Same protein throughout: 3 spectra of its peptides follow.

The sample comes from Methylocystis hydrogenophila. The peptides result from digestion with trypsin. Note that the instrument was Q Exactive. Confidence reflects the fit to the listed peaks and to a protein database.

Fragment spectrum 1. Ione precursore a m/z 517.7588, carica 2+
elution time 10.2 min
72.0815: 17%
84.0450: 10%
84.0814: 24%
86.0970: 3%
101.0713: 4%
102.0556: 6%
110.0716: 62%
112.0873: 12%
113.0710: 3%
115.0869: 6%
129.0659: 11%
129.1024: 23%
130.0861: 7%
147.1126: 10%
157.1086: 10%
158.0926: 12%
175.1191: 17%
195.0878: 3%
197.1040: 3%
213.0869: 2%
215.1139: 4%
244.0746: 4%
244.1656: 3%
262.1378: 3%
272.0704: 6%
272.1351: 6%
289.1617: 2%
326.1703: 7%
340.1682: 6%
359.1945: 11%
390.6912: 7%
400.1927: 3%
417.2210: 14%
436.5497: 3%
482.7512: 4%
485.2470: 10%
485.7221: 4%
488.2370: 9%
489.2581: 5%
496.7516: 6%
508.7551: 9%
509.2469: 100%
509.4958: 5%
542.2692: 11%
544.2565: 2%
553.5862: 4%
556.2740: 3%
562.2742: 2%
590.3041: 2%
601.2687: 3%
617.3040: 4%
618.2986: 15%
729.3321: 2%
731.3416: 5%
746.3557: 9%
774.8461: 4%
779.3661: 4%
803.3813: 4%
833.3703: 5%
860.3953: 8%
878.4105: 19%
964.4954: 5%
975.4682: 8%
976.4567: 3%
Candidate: RFNAEQGGR, probability 0.99
Matched peaks: 175.1191 [y1]; 289.1617 [y3]; 417.2210 [y4]; 617.3040 [y6]; 731.3416 [y7]; 878.4105 [y8]; 489.2581 [b4]; 618.2986 [b5]; 746.3557 [b6]; 803.3813 [b7]; 860.3953 [b8]; 157.1086 [y1-H2O]; 158.0926 [y1-NH3]; 215.1139 [y2-NH3]; 272.1351 [y3-NH3]; 400.1927 [y4-NH3]; 601.2687 [b5-NH3]; 729.3321 [b6-NH3]; 590.3041 [a5]; 508.7551 [precursor-H2O++]; 509.2469 [precursor-NH3++]; 84.0450 [imm(E-H2O)]; 101.0713 [imm(Q)]; 102.0556 [imm(E)]; 112.0873 [imm(R-NH3)]
Likely also present: RAAADGHTIAHHSYSHPDK, 4+, precursor 518.50. Ions: 147.1126 [y1]; 262.1378 [y2]; 359.1945 [y3]; 485.2470 [b5]; 542.2692 [b6]; 964.4954 [b10]

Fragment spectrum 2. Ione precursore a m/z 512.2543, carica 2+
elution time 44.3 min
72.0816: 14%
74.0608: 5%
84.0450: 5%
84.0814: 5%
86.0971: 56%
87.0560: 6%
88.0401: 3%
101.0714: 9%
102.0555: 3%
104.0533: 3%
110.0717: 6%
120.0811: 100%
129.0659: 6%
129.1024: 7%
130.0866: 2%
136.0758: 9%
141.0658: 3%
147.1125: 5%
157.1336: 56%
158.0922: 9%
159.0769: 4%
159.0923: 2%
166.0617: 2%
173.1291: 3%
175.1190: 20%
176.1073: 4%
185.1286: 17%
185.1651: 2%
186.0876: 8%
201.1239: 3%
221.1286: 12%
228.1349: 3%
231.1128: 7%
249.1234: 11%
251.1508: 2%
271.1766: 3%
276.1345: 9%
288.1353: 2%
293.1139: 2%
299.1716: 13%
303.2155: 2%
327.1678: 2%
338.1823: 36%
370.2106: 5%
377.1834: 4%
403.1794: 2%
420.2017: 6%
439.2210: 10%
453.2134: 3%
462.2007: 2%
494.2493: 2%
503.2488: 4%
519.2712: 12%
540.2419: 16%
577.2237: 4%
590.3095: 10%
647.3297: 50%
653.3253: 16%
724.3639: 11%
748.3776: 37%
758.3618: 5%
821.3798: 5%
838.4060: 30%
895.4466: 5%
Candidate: GAFTGAVNMR, probability 0.99
Matched peaks: 175.1190 [y1]; 420.2017 [y3]; 519.2712 [y4]; 590.3095 [y5]; 647.3297 [y6]; 748.3776 [y7]; 895.4466 [y8]; 129.0659 [b2]; 276.1345 [b3]; 377.1834 [b4]; 158.0922 [y1-NH3]; 403.1794 [y3-NH3]; 439.2210 [y8-H2O++]; 101.0714 [a2]; 503.2488 [precursor-H2O++]; 141.0658 [internal TG-H2O]; 159.0769 [internal TG]; 221.1286 [internal FT-CO]; 228.1349 [internal GAV]; 231.1128 [internal FT-H2O]; 249.1234 [internal FT]; 72.0816 [imm(V)]; 74.0608 [imm(T)]; 87.0560 [imm(N)]; 104.0533 [imm(M)]; 120.0811 [imm(F)]

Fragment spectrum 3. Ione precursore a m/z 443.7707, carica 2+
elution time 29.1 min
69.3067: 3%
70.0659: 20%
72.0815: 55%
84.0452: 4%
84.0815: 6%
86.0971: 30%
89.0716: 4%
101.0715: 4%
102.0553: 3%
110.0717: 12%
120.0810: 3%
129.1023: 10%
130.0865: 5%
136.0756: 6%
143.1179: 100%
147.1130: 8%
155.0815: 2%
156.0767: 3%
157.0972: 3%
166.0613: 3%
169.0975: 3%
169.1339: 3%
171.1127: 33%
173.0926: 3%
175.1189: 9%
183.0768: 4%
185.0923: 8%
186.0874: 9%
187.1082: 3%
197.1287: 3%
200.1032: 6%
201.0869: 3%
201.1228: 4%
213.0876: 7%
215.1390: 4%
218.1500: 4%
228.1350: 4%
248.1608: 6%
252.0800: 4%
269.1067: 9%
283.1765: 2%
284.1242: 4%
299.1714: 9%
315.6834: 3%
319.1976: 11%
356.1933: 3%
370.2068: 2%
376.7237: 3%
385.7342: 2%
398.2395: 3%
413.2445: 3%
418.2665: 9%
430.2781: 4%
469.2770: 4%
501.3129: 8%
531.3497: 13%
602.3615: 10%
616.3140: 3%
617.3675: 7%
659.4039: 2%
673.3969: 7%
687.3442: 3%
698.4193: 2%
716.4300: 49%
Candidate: AVGQIVATK, probability 0.99
Matched peaks: 147.1130 [y1]; 248.1608 [y2]; 319.1976 [y3]; 418.2665 [y4]; 531.3497 [y5]; 659.4039 [y6]; 716.4300 [y7]; 171.1127 [b2]; 228.1350 [b3]; 356.1933 [b4]; 469.2770 [b5]; 129.1023 [y1-H2O]; 130.0865 [y1-NH3]; 201.1228 [y4-NH3++]; 698.4193 [y7-H2O]; 143.1179 [a2]; 155.0815 [internal AT-H2O]; 157.0972 [internal VG]; 173.0926 [internal AT]; 186.0874 [internal GQ]; 299.1714 [internal GQI]; 398.2395 [internal VGQI]; 72.0815 [imm(V)]; 84.0452 [imm(Q-NH3)]; 84.0815 [imm(K-NH3)]; 86.0971 [imm(L/I)]; 101.0715 [imm(Q)]

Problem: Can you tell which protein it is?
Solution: Nif-specific regulatory protein (nifA, A0ABX6EJ09, Methylocystis rosea).

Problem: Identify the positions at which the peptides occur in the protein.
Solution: AVGQIVATK (95-103), GAFTGAVNMR (296-305), RFNAEQGGR (409-417).

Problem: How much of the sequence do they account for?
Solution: The sequence coverage is 28 of 580 residues, equal to 5%.